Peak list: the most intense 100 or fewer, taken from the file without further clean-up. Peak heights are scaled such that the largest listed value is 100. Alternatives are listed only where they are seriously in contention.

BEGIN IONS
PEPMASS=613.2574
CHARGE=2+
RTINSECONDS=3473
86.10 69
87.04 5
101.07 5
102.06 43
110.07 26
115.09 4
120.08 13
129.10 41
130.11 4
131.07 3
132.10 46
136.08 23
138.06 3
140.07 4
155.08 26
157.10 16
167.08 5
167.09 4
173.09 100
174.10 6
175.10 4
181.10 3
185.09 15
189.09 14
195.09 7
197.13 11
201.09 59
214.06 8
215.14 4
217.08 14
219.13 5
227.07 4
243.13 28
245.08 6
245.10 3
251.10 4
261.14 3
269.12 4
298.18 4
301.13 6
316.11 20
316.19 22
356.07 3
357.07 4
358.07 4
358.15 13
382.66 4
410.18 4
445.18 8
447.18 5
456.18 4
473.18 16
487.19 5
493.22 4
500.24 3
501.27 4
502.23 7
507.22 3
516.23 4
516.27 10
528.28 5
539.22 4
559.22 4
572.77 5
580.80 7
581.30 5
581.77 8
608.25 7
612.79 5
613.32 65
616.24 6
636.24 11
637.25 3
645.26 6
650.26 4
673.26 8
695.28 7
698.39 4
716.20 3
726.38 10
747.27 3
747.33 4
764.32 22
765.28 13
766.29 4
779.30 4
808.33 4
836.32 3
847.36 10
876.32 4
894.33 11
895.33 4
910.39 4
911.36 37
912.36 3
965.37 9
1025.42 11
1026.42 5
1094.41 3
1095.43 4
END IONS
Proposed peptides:
1. AEDYGHYEEL - 0.99
PTMs: none
Monoisotopic mass: 1224.4935 Da
Precursor mass error: +5.5 ppm
Intensity explained: 46%
Backbone bonds with an ion: 7 of 9
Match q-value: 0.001
Source protein: Zinc finger CCCH domain-containing protein 4 (ZC3H4, Q9UPT8)
Position in protein: 715-724
Measured neutral mass: 1224.500 Da
Peak labels: [(173.09, "a2"), (86.10, "L/I immonium"), (201.09, "b2"), (132.10, "y1"), (102.06, "E immonium"), (243.13, "y2-H2O"), (110.07, "H immonium"), (136.08, "Y immonium"), (316.11, "b3"), (473.18, "int. DYGH"), (358.15, "int. YGH"), (1025.42, "y8"), (965.37, "b8"), (673.26, "b6"), (645.26, "a6"), (174.10, "a2 13C"), (487.19, "int. GHYE"), (1026.42, "y8 13C"), (910.39, "y7"), (808.33, "a7"), (747.33, "y6"), (559.22, "int. HYEE"), (261.14, "y2"), (1094.41, "b9"), (836.32, "b7")]

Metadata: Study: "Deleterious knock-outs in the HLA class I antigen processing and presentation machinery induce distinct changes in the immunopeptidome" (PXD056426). Species sampled: Homo sapiens. Data were acquired on peptides that had not been treated with a protease. Spectra were recorded on Q Exactive HF using HCD fragmentation.